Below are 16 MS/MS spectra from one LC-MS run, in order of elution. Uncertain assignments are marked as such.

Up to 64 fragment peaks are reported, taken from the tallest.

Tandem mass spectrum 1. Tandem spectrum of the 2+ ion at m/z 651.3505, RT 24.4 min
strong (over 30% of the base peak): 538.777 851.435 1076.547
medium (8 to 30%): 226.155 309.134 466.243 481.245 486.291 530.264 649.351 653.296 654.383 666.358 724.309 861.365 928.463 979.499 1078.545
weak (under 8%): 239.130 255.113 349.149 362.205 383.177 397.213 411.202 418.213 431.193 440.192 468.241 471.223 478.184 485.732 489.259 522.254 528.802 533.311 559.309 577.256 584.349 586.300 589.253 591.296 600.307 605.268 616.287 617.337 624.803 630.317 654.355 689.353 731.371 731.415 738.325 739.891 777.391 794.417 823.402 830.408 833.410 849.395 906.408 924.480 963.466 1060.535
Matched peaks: b2 226.155, internal PQGQ 411.202, y4 466.243, y9-H2O++ 481.245, y10-NH3++ 530.264, y10++ 538.777, y6 666.358, y7-NH3 777.391, y7 794.417, y8 851.435, y9 979.499, y10 1076.547
Candidates, best first:
1. PKPQGQTVGSFR [99%]
Modified residues: none | Molecular formula: C57H92N18O17 | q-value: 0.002

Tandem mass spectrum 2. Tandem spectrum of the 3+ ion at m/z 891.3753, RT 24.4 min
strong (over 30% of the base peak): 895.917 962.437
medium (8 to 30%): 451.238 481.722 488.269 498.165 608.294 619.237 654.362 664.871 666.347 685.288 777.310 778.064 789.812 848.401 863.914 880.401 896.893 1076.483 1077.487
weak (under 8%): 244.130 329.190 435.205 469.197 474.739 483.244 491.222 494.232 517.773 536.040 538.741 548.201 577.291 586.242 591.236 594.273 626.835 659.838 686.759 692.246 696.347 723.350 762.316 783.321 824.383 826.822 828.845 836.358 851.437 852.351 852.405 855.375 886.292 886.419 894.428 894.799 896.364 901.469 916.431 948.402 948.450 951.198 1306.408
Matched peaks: y9++ 481.722, y10++ 538.741, b5 548.201, y6 608.294, b6 619.237, b8 777.310, y19++ 948.402, y9 962.437, y10 1076.483, y10 isotope 1077.487
Candidates, best first:
1. MTDAEASAN[Deamidated]GSGESSTVNPQEGTSSEK [60%]

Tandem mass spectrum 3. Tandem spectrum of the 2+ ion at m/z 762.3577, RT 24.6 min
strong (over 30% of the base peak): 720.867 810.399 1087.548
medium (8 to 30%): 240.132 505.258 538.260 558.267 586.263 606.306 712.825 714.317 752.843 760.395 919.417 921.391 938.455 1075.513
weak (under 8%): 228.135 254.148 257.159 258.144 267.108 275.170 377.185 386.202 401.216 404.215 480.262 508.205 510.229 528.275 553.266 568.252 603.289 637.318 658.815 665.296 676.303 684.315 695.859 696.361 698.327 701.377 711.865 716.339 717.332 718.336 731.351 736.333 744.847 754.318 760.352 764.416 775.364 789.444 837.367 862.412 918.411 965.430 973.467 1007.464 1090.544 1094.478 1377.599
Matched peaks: y2-H2O 257.159, y2-NH3 258.144, y2 275.170, y6++ 377.185, y3-H2O 386.202, y3 404.215, y4 505.258, b9++ 510.229, y9++ 538.260, a5 558.267, b5-H2O 568.252, b5 586.263, y5 606.306, y11++ 684.315, y12++ 712.825, b6 714.317, b7-NH3 754.318, y7 810.399, b8 918.411, y8 938.455, y9 1075.513, b12 1377.599
Candidates, best first:
1. VGYEHQGFTTEQK [99%]
Modified residues: none | Molecular formula: C67H98N18O23 | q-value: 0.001

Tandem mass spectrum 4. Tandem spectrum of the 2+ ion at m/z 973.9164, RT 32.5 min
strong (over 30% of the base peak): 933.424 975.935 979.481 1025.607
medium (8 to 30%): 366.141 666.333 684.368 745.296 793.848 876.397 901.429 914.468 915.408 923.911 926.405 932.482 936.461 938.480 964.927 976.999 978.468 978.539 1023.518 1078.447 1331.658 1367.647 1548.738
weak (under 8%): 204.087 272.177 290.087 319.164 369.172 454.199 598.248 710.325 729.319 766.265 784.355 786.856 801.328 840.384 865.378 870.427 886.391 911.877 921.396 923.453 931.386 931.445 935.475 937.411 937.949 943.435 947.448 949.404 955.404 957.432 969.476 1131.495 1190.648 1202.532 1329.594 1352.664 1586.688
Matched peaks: -
Candidates, best first: not identified

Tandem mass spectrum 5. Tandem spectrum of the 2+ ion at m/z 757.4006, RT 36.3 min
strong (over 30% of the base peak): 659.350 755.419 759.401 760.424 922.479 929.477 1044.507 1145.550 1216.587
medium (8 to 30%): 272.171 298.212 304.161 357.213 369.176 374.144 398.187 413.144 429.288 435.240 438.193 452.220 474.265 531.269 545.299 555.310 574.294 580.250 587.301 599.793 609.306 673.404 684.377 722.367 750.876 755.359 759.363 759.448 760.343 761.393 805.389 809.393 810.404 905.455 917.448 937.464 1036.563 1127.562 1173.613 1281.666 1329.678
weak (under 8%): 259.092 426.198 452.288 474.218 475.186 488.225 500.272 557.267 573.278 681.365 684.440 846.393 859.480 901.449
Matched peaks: b3 298.212, y2 304.161, b5-H2O 452.288, y4 474.265, y5 545.299, y11++ 573.278, y12-H2O++ 599.793, y6 659.350, y9 929.477, y10 1044.507, y11 1145.550, y12 1216.587, y13 1329.678
Candidates, best first:
1. ALLATN[Deamidated]GNVNAAVER [99%]
Modified residues: deamidation on N6 | Molecular formula: C63H108N20O23 | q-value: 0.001

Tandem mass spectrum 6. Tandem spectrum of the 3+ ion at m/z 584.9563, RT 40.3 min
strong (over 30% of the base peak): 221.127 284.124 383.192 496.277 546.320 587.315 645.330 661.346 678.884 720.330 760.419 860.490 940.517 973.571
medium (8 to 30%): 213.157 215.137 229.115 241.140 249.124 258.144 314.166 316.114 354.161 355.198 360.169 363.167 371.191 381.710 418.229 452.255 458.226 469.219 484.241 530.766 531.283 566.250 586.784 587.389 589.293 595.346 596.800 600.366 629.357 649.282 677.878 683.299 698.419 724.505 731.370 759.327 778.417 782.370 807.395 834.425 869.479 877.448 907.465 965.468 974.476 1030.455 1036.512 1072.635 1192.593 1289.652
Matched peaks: a2 221.127, b2 249.124, b3 363.167, y10++ 596.800, y11++ 645.330, y6 778.417, y7 907.465, y8 1036.512, y10 1192.593, y11 1289.652
Candidates, best first:
1. TFNTPGVEEHAYFLK [99%]
Modified residues: none | Molecular formula: C82H117N19O24 | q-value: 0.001

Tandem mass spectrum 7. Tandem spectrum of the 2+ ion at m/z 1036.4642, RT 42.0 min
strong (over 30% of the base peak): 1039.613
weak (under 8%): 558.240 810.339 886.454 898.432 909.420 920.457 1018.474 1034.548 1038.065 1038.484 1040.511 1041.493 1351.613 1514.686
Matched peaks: b5 558.240, y8 920.457, y12 1351.613, y13 1514.686
Candidates, best first:
1. [Acetyl]-ETGDIYSTNEPQTAFNSR [35%]

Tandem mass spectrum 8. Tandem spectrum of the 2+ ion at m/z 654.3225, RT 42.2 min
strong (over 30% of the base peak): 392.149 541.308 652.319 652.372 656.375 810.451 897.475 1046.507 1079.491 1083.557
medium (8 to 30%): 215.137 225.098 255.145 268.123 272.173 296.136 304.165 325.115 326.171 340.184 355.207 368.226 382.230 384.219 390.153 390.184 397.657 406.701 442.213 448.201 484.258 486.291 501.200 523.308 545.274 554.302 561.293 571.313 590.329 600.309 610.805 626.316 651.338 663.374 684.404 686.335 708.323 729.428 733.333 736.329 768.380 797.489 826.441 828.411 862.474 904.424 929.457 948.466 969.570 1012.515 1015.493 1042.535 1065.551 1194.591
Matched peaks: b2 225.098, b3 296.136, y10++ 610.805, y5 663.374, y6 810.451, y7 897.475, y8 1012.515, y9-H2O 1065.551, y9 1083.557
Candidates, best first:
1. SHAN[Deamidated]SFVEFLR [99%]
Modified residues: deamidation on N4 | Molecular formula: C59H86N16O18 | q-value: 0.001

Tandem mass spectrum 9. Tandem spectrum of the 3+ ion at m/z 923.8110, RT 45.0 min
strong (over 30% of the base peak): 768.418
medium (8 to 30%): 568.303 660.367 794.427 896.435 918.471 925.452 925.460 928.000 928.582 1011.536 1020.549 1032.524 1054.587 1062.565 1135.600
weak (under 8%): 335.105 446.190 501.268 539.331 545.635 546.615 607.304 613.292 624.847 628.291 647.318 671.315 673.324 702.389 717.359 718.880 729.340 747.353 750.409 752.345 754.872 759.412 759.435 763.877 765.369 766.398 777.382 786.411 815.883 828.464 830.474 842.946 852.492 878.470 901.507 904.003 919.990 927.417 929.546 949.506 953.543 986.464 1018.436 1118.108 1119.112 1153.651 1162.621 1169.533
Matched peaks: b5 446.190, b7-H2O 628.291, b8-H2O 729.340, b8 747.353, y8 852.492, y17++ 904.003, y9 953.543, y10 1054.587, y20++ 1062.565, y21++ 1119.112, y11 1153.651, y22++ 1162.621
Candidates, best first:
1. SATGESLTSEQQNGLLVTTASPHSLLK [90%]
Modified residues: none | Molecular formula: C117H197N33O44 | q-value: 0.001

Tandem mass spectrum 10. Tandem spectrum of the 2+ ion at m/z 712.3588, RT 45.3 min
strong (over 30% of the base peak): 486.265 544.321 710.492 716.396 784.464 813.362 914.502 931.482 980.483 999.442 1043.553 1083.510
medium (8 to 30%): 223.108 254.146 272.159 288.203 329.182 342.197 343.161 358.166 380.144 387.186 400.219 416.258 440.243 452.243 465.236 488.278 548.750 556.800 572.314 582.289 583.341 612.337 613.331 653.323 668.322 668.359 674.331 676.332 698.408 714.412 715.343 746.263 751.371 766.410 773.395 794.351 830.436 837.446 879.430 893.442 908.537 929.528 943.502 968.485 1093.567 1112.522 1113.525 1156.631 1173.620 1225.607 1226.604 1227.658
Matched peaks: a2 223.108, y2 288.203, b3 380.144, y3-NH3 400.219, y4 488.278, y6 716.396, y7 830.436, y8 931.482, y10 1173.620
Candidates, best first:
1. SYELTNDLAEIR [85%]
Modified residues: none | Molecular formula: C61H98N16O23 | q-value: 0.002

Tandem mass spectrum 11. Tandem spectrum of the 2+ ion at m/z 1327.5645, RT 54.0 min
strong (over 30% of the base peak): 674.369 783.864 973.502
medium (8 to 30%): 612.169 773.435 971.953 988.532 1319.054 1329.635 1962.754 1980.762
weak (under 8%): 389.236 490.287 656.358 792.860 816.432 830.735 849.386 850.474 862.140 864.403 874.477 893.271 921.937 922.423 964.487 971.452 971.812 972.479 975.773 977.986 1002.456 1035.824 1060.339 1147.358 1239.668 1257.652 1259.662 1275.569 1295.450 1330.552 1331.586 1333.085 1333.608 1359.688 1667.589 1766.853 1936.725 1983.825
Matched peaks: y3 389.236, y4 490.287, b5 612.169, y6-H2O 656.358, y6 674.369, y7 773.435, y8 874.477, y9 988.532, b9 1060.339, b10 1147.358, precursor-NH3++ 1319.054, y17 1766.853, b18-H2O 1962.754, b18 1980.762
Candidates, best first:
1. VC[Trioxidation]NSC[Carbamidomethyl]FEGDSFGTDVNTVPSTIEK [35%]

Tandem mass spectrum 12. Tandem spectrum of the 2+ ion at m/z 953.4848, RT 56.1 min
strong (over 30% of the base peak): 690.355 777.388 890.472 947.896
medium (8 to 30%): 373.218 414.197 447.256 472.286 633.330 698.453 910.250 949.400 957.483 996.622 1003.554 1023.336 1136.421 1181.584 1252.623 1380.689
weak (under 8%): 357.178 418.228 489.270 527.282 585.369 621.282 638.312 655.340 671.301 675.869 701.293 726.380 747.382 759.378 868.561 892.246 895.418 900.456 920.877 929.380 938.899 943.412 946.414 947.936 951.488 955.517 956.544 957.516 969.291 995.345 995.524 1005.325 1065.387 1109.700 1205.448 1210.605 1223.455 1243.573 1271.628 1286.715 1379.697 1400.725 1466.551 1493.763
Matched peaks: b4 414.197, b5 527.282, b6-NH3 638.312, b6 655.340, y13++ 690.355, b7 726.380, b9-NH3 895.418, b12 1271.628, y13 1379.697
Candidates, best first:
1. GLNEIQAGEM[Oxidation]VLFANGVK [30%]

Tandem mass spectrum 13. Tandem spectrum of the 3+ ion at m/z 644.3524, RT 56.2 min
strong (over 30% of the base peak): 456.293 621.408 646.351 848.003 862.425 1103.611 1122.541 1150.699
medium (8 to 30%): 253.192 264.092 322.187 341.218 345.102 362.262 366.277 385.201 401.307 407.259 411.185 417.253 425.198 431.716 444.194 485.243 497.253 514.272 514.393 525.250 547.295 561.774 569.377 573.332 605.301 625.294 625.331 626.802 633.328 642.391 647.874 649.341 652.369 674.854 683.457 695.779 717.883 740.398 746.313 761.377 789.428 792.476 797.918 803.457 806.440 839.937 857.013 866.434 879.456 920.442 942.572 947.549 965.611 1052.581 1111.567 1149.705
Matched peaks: b2 253.192, b3 366.277, y7++ 431.716, y9++ 561.774, y5 646.351, y6 761.377, y14++ 839.937, y7 862.425, y9 1122.541
Candidates, best first:
1. [Delta:H(2)C(2)]-LLIITTQPYTDDDIRK [40%]

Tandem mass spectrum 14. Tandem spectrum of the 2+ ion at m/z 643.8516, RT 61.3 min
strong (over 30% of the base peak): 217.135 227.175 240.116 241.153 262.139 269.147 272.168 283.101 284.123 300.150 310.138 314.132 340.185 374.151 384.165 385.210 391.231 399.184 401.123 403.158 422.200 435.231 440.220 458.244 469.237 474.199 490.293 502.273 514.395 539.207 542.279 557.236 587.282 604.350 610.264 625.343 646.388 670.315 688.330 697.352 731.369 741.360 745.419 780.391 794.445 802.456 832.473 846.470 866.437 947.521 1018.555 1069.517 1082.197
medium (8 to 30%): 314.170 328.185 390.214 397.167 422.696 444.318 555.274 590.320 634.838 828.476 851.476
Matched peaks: a2 241.153, b2 269.147, b3 340.185, internal TWD 403.158, y4 444.318, internal TWDA 474.199, b5 542.279, precursor-H2O++ 634.838, y6 745.419, y7 846.470, y8 947.521, y9 1018.555
Candidates, best first:
1. [Delta:H(2)C(2)]-IEATTWDALIK [85%]
Modified residues: an acetaldehyde adduct on the N-terminus | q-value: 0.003

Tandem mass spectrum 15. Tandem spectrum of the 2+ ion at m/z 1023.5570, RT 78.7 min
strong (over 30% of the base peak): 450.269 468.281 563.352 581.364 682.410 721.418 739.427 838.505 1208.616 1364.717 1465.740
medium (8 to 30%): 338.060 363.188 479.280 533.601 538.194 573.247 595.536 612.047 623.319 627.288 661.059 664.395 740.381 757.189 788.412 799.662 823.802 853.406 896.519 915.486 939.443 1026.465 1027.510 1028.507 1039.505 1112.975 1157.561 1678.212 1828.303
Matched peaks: y3 363.188, b4-H2O 450.269, b4 468.281, b5-H2O 563.352, b5 581.364, b6-H2O 664.395, b6 682.410, b7-H2O 721.418, b7 739.427, b8 838.505, y8 939.443, y11 1208.616, y13 1364.717, y14 1465.740
Candidates, best first:
1. [Delta:H(2)C(2)]-VLQTITGVGLVSEVFNESK [40%]

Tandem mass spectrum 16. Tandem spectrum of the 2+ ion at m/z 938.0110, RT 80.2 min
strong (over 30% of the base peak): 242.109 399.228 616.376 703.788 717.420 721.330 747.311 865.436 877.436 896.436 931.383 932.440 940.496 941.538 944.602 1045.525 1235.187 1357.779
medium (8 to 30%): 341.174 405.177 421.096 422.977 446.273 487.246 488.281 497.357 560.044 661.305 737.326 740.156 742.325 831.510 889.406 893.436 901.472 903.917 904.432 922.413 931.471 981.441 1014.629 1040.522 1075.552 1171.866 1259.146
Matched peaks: b3 405.177, y6 616.376, y7 717.420, b8 932.440, y10 1014.629, b9 1045.525, y13 1357.779
Candidates, best first:
1. [Delta:H(2)C(2)]-SQYLDDIAILTGATVIR [35%]

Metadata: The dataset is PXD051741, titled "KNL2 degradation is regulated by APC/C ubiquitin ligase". Species: Arabidopsis thaliana. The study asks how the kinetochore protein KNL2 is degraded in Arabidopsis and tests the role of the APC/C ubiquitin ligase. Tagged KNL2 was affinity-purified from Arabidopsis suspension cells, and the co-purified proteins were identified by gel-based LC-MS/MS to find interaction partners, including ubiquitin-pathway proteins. Experimental condition: extract: IgG bead affinity purification, in-gel tryptic digest. For digestion, trypsin was used. Spectra were acquired on maXis.